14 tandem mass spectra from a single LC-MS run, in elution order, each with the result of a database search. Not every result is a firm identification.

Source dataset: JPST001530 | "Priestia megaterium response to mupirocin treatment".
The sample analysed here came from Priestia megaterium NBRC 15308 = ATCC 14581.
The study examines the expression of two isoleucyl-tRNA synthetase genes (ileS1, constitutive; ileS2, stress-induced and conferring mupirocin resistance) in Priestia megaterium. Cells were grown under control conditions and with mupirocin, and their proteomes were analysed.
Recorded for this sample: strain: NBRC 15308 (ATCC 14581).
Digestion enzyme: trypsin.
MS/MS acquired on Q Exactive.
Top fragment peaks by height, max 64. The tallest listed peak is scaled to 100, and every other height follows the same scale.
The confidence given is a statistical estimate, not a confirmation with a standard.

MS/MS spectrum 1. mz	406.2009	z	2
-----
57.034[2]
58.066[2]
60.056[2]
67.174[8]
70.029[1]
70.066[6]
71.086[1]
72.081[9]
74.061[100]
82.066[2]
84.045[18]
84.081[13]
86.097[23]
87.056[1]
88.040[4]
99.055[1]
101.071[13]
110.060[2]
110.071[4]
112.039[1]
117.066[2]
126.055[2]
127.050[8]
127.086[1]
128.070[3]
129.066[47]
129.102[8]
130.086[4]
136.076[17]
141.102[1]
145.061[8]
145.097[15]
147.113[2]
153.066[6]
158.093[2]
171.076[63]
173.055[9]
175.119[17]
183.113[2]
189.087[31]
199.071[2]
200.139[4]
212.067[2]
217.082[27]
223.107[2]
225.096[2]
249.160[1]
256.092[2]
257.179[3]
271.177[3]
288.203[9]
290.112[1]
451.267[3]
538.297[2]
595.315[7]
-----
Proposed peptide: TDGSYIR
Assignment confidence: likely
Peak identities: y1 +R at 175.119 | y2 +I at 288.203 | y3 +Y at 451.267 | y4 +S at 538.297 | y5 +G at 595.315 | b2 +TD at 217.082 | y1-17 at 158.093 | y2-17 at 271.177 | b2-18 at 199.071 | b3-18 at 256.092 | a1 at 74.061 | a2 at 189.087 | int. GS-28 at 117.066 | int. GS-18 at 127.050 | int. GS at 145.061 | int. DG at 173.055 | L/I immonium at 86.097 | D immonium at 88.040 | Y immonium at 136.076

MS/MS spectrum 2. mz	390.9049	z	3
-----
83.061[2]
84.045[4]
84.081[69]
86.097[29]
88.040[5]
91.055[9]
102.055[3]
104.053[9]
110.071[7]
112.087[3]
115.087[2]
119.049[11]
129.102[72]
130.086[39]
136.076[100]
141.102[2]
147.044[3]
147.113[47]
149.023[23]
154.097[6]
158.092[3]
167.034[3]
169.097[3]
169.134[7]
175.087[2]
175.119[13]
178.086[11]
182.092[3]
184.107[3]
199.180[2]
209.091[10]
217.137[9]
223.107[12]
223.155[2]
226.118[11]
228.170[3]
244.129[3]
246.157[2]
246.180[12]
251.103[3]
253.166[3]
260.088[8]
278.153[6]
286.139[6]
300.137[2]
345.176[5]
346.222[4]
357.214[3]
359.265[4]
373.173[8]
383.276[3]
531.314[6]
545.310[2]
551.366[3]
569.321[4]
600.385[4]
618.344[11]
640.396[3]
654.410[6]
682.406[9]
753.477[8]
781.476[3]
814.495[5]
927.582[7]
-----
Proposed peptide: DKIIRPAMVK
Assignment confidence: likely
Peak identities: y1 +K at 147.113 | y2 +V at 246.180 | y5 +PAM at 545.310 | y7 +IR at 814.495 | y8 +I at 927.582 | b2 +DK at 244.129 | b3 +I at 357.214 | y1-18 at 129.102 | y1-17 at 130.086 | y2-18 at 228.170 | b2-18 at 226.118 | a1 at 88.040 | int. PAM at 300.137 | int. IIR at 383.276 | K-17 immonium at 84.081 | L/I immonium at 86.097 | M immonium at 104.053 | R-17 immonium at 112.087

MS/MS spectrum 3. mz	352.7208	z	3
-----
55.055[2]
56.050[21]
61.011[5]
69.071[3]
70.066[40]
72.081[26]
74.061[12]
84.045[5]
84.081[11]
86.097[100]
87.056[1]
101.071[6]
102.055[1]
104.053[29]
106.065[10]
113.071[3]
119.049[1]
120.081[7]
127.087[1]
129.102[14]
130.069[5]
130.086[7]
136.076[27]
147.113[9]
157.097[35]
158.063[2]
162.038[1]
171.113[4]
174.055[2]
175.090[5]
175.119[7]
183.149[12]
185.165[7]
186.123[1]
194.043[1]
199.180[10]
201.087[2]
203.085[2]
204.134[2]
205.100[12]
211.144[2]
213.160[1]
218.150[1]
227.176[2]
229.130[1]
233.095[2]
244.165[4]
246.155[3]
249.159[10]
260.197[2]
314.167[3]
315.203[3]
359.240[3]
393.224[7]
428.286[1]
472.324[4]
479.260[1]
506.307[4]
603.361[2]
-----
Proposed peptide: unknown

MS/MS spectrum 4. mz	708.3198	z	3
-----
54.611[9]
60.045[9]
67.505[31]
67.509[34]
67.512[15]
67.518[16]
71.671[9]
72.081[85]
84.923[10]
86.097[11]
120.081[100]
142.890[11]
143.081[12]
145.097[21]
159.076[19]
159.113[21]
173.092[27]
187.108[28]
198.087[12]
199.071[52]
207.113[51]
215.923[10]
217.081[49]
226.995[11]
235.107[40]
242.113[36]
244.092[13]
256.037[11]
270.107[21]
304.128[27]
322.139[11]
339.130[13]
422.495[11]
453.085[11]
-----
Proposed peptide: none found

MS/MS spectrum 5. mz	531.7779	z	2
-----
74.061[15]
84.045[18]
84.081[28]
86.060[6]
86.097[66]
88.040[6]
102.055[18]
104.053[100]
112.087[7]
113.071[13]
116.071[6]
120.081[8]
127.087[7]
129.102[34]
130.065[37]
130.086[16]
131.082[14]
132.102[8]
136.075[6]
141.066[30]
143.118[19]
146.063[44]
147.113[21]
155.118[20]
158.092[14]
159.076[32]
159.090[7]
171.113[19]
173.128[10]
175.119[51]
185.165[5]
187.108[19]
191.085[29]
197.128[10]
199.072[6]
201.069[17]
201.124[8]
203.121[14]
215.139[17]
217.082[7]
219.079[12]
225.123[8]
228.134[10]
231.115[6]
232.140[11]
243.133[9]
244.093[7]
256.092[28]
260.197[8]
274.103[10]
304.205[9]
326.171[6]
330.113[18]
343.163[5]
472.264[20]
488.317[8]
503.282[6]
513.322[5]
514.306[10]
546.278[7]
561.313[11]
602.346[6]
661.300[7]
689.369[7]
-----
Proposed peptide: MSEIVNELK
Assignment confidence: very likely
Peak identities: y1 +K at 147.113 | y2 +L at 260.197 | y4 +NE at 503.282 | y5 +V at 602.346 | b2 +MS at 219.079 | y1-18 at 129.102 | y1-17 at 130.086 | b2-18 at 201.069 | b3-18 at 330.113 | a2 at 191.085 | int. VNE at 343.163 | E-18 immonium at 84.045 | K-17 immonium at 84.081 | L/I immonium at 86.097 | E immonium at 102.055 | M immonium at 104.053

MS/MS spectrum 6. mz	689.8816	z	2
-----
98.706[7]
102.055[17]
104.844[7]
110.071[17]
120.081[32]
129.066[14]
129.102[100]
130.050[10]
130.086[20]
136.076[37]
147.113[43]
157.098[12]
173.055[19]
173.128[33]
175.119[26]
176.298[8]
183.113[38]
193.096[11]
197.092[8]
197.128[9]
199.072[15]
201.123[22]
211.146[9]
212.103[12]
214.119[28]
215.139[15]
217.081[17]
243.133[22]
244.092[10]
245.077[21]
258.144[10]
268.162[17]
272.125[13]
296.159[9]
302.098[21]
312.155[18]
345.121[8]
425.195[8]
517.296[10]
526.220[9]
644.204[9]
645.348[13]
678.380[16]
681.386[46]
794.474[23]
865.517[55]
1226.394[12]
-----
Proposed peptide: VGDELAITFGTKK
Assignment confidence: very likely
Peak identities: y1 +K at 147.113 | y6 at 681.386 | y7 +I at 794.474 | y8 +A at 865.517 | b2 +VG at 157.098 | b3 +D at 272.125 | y1-17 at 130.086 | a2 at 129.102 | int. GDE at 302.098 | E immonium at 102.055 | F immonium at 120.081

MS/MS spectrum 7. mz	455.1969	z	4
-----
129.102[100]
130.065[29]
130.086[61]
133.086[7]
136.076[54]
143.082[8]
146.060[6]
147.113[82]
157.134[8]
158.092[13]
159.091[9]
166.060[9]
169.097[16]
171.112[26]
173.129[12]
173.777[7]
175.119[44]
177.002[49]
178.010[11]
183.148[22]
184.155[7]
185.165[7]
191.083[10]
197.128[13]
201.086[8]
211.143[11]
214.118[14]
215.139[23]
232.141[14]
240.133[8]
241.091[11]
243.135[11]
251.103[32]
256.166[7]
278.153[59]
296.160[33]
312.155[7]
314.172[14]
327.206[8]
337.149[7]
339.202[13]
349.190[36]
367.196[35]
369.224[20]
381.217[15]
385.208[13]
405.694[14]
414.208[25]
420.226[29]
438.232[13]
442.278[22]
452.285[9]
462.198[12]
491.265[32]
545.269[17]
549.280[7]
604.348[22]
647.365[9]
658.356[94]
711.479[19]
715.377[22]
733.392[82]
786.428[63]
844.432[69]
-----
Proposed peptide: unassigned

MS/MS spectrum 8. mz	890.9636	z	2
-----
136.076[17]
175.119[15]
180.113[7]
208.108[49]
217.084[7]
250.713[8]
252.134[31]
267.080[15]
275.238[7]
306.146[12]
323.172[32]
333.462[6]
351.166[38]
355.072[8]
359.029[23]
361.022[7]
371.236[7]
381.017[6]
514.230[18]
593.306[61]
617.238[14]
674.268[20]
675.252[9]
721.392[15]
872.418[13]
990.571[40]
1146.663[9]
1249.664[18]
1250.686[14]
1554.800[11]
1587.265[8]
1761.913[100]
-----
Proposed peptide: unassigned

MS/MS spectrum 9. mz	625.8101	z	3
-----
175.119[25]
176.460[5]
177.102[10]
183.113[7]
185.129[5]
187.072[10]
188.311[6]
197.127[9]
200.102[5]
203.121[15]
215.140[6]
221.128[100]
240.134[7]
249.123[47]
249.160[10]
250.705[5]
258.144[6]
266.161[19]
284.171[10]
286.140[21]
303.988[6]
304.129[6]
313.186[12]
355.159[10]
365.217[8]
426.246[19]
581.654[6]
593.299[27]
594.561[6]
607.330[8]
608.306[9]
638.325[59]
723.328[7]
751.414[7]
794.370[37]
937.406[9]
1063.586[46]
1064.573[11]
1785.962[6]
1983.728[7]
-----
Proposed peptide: not identified

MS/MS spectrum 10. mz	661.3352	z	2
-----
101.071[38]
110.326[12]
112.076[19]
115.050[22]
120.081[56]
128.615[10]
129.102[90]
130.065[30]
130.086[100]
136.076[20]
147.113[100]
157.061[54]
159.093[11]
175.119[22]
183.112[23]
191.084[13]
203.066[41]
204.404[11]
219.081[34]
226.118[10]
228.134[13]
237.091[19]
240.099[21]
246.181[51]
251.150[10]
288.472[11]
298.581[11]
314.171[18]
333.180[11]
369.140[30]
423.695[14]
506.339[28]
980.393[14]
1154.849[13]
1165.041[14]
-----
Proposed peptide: SDINEQEFLVK
Assignment confidence: likely
Peak identities: y1 +K at 147.113 | y2 +V at 246.181 | y4 +FL at 506.339 | b2 +SD at 203.066 | y1-18 at 129.102 | y1-17 at 130.086 | Q immonium at 101.071 | F immonium at 120.081

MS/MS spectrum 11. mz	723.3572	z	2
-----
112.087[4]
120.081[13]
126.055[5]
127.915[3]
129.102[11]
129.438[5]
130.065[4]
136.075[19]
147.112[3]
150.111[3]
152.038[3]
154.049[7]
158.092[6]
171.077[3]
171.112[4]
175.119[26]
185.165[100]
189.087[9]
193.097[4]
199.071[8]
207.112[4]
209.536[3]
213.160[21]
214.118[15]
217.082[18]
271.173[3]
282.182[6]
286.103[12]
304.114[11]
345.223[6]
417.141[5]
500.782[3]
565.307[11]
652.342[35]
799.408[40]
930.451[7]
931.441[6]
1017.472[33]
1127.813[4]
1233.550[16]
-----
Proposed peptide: LVSESMFSGYGIR
Assignment confidence: near certain
Peak identities: y1 +R at 175.119 | y3 +GI at 345.223 | y5 +GY at 565.307 | y6 +S at 652.342 | y7 +F at 799.408 | y8 +M at 930.451 | y9 +S at 1017.472 | y11 +SE at 1233.550 | b2 +LV at 213.160 | y1-17 at 158.092 | y2-17 at 271.173 | b3-18 at 282.182 | a2 at 185.165 | int. GI at 171.112 | int. SE-28 at 189.087 | int. SE-18 at 199.071 | int. SE at 217.082 | int. SES-18 at 286.103 | int. SES at 304.114 | R-17 immonium at 112.087 | F immonium at 120.081 | Y immonium at 136.075

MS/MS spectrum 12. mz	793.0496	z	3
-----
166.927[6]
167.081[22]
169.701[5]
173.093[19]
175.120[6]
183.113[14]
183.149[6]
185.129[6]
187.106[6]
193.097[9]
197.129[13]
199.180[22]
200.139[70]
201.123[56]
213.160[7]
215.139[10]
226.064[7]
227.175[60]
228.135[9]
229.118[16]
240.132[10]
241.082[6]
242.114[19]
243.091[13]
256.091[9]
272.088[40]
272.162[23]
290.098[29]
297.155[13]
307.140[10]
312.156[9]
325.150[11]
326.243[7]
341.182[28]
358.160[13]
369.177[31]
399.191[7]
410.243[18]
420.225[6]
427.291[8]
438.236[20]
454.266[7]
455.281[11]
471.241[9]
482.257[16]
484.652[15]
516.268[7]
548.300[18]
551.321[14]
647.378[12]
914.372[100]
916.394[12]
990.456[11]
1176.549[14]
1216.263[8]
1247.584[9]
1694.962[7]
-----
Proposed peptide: unidentified

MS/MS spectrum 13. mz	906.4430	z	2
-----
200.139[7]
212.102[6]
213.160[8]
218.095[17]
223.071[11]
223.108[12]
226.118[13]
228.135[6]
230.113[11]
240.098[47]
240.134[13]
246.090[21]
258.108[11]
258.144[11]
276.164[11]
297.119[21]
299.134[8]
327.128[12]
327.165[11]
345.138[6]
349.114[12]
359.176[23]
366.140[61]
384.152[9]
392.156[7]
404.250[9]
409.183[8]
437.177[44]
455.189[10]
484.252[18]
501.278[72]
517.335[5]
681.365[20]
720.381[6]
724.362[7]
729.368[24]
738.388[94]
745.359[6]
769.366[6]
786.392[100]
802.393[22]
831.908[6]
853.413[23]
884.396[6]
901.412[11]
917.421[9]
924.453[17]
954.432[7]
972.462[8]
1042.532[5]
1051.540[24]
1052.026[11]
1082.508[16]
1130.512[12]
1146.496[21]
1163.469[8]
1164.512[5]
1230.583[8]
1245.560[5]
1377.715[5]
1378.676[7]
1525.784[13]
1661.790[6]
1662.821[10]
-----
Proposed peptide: not identified

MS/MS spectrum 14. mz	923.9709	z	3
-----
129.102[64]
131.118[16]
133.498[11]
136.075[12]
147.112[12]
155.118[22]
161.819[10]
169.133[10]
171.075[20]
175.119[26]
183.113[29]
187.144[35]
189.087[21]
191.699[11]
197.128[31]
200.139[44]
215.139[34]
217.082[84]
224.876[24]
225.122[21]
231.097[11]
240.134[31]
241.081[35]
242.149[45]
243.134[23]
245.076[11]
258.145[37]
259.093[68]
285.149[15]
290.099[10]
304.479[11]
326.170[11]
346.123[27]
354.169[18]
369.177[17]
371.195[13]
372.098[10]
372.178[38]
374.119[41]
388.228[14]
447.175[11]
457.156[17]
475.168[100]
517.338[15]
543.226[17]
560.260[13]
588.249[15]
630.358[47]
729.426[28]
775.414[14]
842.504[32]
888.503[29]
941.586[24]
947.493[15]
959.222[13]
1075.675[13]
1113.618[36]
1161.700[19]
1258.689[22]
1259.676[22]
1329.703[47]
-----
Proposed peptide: unassigned